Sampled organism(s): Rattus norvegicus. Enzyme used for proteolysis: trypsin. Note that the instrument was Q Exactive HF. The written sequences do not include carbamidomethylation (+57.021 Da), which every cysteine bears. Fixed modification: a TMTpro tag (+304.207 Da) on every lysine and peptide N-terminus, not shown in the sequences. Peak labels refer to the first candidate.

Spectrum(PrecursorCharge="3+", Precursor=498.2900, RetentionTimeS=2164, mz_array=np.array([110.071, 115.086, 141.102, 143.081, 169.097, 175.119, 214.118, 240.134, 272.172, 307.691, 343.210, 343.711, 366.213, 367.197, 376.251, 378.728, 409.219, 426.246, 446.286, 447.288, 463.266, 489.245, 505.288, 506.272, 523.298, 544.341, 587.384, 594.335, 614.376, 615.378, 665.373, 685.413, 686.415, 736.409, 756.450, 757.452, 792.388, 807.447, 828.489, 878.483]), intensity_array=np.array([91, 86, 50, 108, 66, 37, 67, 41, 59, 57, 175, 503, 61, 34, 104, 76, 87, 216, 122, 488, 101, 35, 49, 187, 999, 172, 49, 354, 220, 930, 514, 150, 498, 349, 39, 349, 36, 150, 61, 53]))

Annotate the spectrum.
int AA-28 at 115.086, int AP-28 at 141.102, int AA at 143.081, int AP at 169.097, y1 at 175.119, int AAA at 214.118, int APA at 240.134, y2 at 272.172, b1 at 376.251, y4-17 at 409.219, y4 at 426.246, b2 at 447.288, y5-17 at 506.272, y5 at 523.298, b3 at 544.341, a4 at 587.384, y6 at 594.335, b4 at 615.378, y7 at 665.373, b5 at 686.415, y8 at 736.409, b6 at 757.452, y9 at 807.447, b7 at 828.489, y10 at 878.483

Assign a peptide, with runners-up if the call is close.
AAPAAAAAAPPGPR 0.99

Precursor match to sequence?
Expected m/z 498.2900; deviation -0.1 ppm.